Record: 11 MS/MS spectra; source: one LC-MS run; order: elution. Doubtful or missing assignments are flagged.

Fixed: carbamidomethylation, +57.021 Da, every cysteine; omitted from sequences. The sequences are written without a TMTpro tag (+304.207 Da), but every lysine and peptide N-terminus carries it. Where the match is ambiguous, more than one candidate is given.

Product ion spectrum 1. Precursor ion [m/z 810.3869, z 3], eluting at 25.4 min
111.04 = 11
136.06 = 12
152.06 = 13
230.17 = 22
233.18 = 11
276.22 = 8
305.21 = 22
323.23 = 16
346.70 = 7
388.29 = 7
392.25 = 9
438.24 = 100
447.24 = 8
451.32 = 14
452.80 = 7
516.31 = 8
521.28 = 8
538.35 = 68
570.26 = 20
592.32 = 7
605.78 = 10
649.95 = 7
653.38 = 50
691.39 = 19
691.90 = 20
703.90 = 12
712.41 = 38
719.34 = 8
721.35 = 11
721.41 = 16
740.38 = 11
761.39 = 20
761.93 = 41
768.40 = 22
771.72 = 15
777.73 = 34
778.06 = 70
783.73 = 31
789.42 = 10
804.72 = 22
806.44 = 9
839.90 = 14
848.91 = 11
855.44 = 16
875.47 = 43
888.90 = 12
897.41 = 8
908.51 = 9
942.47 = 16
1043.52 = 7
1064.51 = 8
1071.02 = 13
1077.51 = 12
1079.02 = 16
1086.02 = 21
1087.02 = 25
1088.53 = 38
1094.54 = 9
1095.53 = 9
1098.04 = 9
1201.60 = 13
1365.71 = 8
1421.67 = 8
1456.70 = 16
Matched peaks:
438.24 b6-H2O^2
778.06 prec-H3PO4^3+i
538.35 y2
653.38 y3
875.47 b6-H2O
777.73 prec-H3PO4^3
305.21 cleaved tag
768.40 y4
804.72 prec-NH3^3
942.47 y6
855.44 y5
451.32 y1
839.90 b15-H3PO4^2
789.42 b5-NH3
392.25 b1
806.44 b5
447.24 b6^2
897.41 b16-H3PO4^2
346.70 b4^2
Assignment: SSGRNSPSAAST[Phospho]SSN[Deamidated]DSK, fair

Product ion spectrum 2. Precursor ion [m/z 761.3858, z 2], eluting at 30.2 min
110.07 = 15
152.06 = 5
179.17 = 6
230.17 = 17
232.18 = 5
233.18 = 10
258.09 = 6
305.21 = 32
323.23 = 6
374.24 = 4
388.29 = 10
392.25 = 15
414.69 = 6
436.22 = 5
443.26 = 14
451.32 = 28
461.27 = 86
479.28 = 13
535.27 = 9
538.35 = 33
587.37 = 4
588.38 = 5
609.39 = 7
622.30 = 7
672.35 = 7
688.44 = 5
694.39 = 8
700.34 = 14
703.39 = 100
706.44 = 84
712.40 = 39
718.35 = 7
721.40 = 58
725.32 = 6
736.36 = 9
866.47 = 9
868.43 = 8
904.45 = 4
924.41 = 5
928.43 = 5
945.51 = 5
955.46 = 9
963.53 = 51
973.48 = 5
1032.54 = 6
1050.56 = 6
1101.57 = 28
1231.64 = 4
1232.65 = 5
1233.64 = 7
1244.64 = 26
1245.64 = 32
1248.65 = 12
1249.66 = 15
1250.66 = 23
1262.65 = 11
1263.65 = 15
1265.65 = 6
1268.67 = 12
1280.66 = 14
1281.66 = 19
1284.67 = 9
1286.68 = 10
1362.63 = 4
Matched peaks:
461.27 b2-H3PO4
706.44 y4
963.53 y6
712.40 prec-H3PO4^2
538.35 y2
305.21 cleaved tag
451.32 y1
392.25 b1
866.47 y5
609.39 y3
718.35 b4-H3PO4
1032.54 y7-H3PO4
973.48 b7-H3PO4
688.44 y4-H2O
945.51 y6-H2O
Assignment: SS[Phospho]PCPASK, firm

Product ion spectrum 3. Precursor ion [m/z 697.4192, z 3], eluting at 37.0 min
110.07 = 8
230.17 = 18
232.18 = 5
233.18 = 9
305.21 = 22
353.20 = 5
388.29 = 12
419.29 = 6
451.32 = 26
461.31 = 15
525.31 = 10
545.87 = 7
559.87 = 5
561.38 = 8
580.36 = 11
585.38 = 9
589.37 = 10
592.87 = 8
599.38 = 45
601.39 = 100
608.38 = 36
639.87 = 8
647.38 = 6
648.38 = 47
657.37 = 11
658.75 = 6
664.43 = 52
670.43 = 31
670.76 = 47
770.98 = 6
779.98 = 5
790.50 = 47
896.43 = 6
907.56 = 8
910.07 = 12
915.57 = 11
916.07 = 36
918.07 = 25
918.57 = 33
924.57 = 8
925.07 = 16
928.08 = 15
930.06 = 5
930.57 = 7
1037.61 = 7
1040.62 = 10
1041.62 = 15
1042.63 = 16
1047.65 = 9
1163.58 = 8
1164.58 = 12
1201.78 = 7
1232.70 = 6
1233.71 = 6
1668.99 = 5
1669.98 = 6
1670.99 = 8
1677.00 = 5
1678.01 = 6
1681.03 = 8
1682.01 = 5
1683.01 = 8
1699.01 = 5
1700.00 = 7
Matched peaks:
601.39 b5-H3PO4^2
664.43 prec-H3PO4^3
790.50 y4
451.32 y1
305.21 cleaved tag
461.31 b1
580.36 y2
589.37 b2
561.38 a2
1201.78 b5-H3PO4
770.98 b8-H3PO4^2
559.87 b4^2
Assignment: RQPKT[Phospho]PLEK selected as M+1, firm

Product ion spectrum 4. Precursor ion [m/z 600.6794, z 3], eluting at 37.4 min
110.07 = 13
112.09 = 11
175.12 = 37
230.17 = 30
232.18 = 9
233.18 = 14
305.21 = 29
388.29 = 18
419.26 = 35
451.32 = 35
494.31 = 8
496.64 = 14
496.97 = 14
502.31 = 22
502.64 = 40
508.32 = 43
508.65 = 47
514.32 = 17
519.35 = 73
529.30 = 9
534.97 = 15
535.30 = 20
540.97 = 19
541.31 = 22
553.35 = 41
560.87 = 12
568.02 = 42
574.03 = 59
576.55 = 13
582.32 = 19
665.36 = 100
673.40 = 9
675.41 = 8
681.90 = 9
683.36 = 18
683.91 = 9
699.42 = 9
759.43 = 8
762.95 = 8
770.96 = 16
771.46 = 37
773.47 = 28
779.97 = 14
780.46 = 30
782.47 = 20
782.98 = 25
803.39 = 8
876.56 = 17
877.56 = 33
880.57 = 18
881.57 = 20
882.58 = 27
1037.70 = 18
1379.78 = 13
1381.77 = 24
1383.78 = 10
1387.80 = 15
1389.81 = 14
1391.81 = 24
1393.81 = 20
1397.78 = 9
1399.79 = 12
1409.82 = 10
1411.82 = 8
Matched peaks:
665.36 b3-H3PO4
519.35 y4^2
568.02 prec-H3PO4^3
419.26 b1
451.32 y1
305.21 cleaved tag
1381.77 y6
582.32 b2
1037.70 y4
560.87 y5-H3PO4^2
Assignment: NYT[Phospho]PGKK, good

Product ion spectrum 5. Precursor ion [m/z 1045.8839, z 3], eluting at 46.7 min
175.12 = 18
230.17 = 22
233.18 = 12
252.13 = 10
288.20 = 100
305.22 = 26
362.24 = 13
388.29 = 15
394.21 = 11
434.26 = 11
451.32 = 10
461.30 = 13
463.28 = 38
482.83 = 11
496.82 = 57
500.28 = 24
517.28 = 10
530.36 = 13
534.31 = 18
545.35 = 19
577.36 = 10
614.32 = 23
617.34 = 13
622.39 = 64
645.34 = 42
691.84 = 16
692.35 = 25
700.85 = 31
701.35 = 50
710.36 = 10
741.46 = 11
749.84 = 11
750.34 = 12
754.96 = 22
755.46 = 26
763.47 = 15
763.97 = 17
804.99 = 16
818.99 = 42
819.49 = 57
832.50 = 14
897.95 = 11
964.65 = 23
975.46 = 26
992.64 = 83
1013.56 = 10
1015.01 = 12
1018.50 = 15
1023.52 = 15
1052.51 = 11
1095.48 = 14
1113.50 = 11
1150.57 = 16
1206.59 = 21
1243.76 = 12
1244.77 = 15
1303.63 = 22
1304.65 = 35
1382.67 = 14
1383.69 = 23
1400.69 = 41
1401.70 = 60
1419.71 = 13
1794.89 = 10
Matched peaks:
288.20 y2
992.64 b4
622.39 b7^2
1401.70 y14-H3PO4+i
496.82 b4^2
819.49 b11^2+i
701.35 y6
818.99 b11^2
1400.69 y14-H3PO4
463.28 b2
1304.65 y13-H3PO4+i
700.85 y14-H3PO4^2
305.22 cleaved tag
755.46 b10^2+i
500.28 y4
614.32 y5
964.65 a4
1303.63 y13-H3PO4
754.96 b10^2
1206.59 y12-H3PO4
545.35 b5^2
175.12 y1
1244.77 b7+i
530.36 internal PK
362.24 b1
1243.76 b7
750.34 y14^2+i
1052.51 y10-H3PO4
749.84 y14^2
394.21 internal PPAQ
517.28 internal PPGPPA
252.13 internal PPG
Assignment: GTPKPPGPPAQPPGPPNAS[Phospho]SNPDLR selected as M+1, good; alternatively GTPKPPGPPAQPPGPPNASS[Phospho]NPDLR selected as M+1, speculative

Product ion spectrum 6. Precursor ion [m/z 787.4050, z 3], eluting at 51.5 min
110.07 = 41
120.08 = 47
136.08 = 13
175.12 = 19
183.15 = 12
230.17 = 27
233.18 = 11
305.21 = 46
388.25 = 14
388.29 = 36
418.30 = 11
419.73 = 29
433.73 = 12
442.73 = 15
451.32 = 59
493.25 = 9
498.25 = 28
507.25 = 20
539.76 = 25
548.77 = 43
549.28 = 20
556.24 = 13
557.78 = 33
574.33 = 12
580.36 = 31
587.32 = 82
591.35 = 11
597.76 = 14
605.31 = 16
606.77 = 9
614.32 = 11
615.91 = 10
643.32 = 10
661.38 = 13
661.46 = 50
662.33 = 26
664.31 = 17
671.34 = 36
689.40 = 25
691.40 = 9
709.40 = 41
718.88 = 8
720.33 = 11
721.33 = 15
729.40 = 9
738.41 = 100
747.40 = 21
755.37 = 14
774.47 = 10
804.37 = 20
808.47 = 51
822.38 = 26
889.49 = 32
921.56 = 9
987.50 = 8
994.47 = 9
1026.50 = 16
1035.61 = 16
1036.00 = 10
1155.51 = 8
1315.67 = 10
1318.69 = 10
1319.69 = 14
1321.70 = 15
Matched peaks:
451.32 y1
808.47 y4
305.21 cleaved tag
709.40 y3
110.07 imm H
671.34 b10-H3PO4^2
557.78 b8-H3PO4^2
580.36 y2
747.40 b5-H3PO4
507.25 b7-H3PO4^2
1035.61 y6
442.73 b6-H3PO4^2
597.76 b8-H2O^2
556.24 b7^2
614.32 b9-H3PO4^2
591.35 b3
720.33 b10^2
921.56 y5
691.40 y3-H2O
606.77 b8^2
Assignment: TQGSS[Phospho]HETLNIVEEK, tentative; alternatively TQGS[Phospho]SHETLNIVEEK, speculative; alternatively T[Phospho]QGSSHETLNIVEEK, speculative

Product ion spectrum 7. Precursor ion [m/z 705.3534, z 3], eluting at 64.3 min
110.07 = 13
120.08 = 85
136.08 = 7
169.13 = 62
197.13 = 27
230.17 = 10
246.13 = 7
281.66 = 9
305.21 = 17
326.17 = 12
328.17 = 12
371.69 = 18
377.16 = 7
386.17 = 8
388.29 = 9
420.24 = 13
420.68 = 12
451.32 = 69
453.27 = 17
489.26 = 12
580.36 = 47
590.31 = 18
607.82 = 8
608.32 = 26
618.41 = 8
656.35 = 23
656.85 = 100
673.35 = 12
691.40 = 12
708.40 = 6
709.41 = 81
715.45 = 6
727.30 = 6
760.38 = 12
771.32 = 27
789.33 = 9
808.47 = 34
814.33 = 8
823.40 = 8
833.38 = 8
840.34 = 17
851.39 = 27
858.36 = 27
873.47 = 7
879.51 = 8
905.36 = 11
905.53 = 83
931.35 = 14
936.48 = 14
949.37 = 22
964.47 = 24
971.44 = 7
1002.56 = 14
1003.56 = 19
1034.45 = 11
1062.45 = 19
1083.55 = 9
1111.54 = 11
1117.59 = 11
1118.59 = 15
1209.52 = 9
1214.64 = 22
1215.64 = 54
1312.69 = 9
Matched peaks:
120.08 imm F
905.53 y5
709.41 y3
451.32 y1
169.13 internal PV-CO
580.36 y2
808.47 y4
197.13 internal PV
771.32 b4-H2O
851.39 b5-H3PO4
964.47 b6-H3PO4
949.37 b5
1062.45 b6
590.31 b3-H3PO4
305.21 cleaved tag
453.27 y5^2
931.35 b5-H2O
420.24 b1
326.17 internal PVE
489.26 b2-H3PO4
1111.54 b7-H3PO4
1034.45 a6
789.33 b4
1209.52 b7
Assignment: DS[Phospho]TTCLFPVEEK, good; alternatively DST[Phospho]TCLFPVEEK, speculative; alternatively DSTT[Phospho]CLFPVEEK, speculative

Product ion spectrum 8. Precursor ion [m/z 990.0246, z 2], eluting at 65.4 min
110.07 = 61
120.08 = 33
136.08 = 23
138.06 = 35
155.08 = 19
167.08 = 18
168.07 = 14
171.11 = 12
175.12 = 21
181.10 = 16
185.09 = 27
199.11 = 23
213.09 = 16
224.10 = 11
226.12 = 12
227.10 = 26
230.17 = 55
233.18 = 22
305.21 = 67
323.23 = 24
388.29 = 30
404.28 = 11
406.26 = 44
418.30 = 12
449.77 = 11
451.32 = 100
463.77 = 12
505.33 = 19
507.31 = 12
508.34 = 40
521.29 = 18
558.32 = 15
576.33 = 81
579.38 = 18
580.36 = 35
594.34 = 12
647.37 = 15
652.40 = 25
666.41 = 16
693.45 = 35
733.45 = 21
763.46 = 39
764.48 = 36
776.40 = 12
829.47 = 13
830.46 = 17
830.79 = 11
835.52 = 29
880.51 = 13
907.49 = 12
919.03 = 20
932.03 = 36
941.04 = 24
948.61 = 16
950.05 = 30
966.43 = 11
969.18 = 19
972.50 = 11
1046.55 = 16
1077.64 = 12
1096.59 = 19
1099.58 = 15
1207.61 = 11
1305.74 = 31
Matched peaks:
451.32 y1
576.33 b3-H3PO4
305.21 cleaved tag
406.26 b1
764.48 y4
580.36 y2
693.45 y3
1305.74 y9
835.52 y5
941.04 prec-H3PO4^2
948.61 y6
1046.55 b7-H3PO4
1077.64 y7
507.31 b2
Assignment: TTS[Phospho]PMELAALEK, firm

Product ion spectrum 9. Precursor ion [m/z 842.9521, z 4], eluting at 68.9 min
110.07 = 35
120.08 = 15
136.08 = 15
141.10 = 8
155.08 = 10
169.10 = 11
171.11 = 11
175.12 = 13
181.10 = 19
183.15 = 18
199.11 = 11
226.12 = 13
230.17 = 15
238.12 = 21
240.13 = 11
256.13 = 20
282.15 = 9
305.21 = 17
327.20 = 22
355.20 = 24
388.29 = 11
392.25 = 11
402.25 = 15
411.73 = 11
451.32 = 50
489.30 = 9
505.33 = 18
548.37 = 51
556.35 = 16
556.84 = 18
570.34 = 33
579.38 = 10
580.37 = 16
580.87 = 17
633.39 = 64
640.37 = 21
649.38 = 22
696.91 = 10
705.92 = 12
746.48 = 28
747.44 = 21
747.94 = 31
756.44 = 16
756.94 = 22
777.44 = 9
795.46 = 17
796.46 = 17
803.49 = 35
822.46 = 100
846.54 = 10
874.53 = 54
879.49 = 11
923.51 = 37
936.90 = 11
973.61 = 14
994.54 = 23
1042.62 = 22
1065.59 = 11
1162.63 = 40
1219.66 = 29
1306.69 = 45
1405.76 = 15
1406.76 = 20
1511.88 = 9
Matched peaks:
822.46 y7
633.39 b3
874.53 b6
1306.69 y13
1162.63 y11
923.51 y8
110.07 imm H
803.49 b5
1219.66 y12
746.48 b4
355.20 internal PTGV
994.54 y9
1042.62 b8-H3PO4
238.12 internal PGT-H2O
1406.76 y14+i
256.13 internal PGT
181.10 internal TP-H2O
505.33 b2
305.21 cleaved tag
1405.76 y14
973.61 b7
175.12 y1
226.12 internal GPA
199.11 internal TP
411.73 y7^2
1065.59 y10
392.25 b1
169.10 internal PA
240.13 internal PAA
171.11 internal LG
846.54 a6
155.08 internal PG
1511.88 b13-H3PO4
141.10 internal PA-CO
Assignment: SLQLGAVS[Phospho]PGTLTPTGVVSGPAATPTAQHLR, firm

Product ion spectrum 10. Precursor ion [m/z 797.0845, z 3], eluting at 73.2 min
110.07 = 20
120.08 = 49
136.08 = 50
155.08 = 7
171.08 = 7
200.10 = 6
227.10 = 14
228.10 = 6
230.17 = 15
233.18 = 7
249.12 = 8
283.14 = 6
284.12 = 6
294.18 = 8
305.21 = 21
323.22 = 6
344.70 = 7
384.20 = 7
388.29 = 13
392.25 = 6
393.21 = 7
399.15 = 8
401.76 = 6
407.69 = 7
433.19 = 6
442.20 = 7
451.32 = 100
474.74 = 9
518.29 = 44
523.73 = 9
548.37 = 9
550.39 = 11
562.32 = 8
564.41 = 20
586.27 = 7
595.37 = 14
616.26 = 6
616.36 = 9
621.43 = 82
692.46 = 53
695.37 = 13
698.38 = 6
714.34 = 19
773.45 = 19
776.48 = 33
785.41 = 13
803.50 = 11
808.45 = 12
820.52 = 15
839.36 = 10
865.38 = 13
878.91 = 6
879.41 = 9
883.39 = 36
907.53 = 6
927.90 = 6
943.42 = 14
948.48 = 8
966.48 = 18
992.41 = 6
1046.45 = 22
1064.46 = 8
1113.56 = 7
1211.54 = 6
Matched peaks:
451.32 y1
621.43 y3
692.46 y4
136.08 imm Y
120.08 imm F
518.29 b3-H3PO4
883.39 b6-H2O
1046.45 b7-H2O
305.21 cleaved tag
564.41 y2
966.48 b7-H3PO4
820.52 y5
249.12 internal FT
1064.46 b7
1113.56 b8-H3PO4
1211.54 b8
616.26 b3
392.25 b1
200.10 internal QA
Assignment: SGS[Phospho]PTSYFTSGLQAGLK, firm

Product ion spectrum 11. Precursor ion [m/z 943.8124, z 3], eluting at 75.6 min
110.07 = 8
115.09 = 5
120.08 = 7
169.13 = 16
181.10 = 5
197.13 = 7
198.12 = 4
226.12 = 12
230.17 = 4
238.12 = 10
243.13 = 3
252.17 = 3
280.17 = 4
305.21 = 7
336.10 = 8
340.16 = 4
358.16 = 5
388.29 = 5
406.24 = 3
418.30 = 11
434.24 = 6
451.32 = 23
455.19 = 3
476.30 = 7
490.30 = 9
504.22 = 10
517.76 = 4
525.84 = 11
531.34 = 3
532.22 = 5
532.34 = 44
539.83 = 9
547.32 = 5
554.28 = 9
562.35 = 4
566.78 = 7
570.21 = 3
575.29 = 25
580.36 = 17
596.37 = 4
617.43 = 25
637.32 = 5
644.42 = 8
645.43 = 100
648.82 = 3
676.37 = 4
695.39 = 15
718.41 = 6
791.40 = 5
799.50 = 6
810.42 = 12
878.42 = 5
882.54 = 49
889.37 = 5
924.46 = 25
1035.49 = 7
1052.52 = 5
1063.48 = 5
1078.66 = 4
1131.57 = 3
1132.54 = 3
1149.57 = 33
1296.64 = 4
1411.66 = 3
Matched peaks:
645.43 b3
882.54 b6-H3PO4
532.34 b2
1149.57 y7
575.29 y7^2
924.46 y5
617.43 a3
451.32 y1
580.36 y2
169.13 internal PV-CO
695.39 y3
810.42 y4
226.12 internal PQ
418.30 b1
554.28 internal PVLED
336.10 internal PGT[Phospho]
197.13 internal PV
120.08 imm F
1035.49 y6-NH3
305.21 cleaved tag
566.78 y7-NH3^2
799.50 b5
1052.52 y6
532.22 internal PGT[Phospho]PV
358.16 internal LED
562.35 y2-H2O
517.76 y6-H2O^2
1296.64 y8
1078.66 b8-H3PO4
198.12 internal PQ-CO
340.16 internal PQN
455.19 internal PQND
648.82 y8^2
1131.57 y7-H2O
1132.54 y7-NH3
243.13 internal LE
1411.66 y9
570.21 internal PQNDD
Assignment: LNIPGT[Phospho]PVLEDFPQNDDEK, firm

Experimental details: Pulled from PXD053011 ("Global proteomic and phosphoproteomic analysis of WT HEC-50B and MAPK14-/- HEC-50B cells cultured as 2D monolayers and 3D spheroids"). Sample source (organism): Homo sapiens. The sample: strain: HEC-50B; material: cells; time: 12 days culture; extract: phosphopeptides (Fe-NTA enrichment); mixed conditions: wild type and MAPK14 knockout, 2D monolayer and 3D spheroid; fraction: 3. The proteins underwent trypsin digestion. The spectra come from Orbitrap Exploris 480, and fragmentation was by HCD.